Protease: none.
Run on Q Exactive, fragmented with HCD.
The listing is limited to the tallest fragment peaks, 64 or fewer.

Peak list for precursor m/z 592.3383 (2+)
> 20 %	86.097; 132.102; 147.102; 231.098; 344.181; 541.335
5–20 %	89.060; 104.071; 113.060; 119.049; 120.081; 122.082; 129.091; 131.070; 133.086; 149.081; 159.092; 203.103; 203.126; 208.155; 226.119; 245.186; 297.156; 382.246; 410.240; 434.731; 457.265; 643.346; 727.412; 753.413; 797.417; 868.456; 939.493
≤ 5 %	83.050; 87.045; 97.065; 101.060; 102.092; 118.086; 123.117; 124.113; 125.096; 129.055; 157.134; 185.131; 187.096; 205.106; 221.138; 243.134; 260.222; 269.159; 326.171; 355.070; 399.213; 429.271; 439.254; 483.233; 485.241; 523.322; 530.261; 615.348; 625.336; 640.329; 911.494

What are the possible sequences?
TELLWPGAALL, secure, 99%

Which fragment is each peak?
132.102 y1; 245.186 y2; 541.335 y6; 727.412 y7; 231.098 b2; 344.181 b3; 457.265 b4; 643.346 b5; 797.417 b7; 868.456 b8; 939.493 b9; 326.171 b3-H2O; 439.254 b4-H2O; 625.336 b5-H2O; 203.103 a2; 429.271 a4; 615.348 a5; 911.494 a9; 226.119 internal-PGA; 243.134 internal-EL; 297.156 internal-PGAA; 410.240 internal-PGAAL; 86.097 immonium L/I; 159.092 immonium W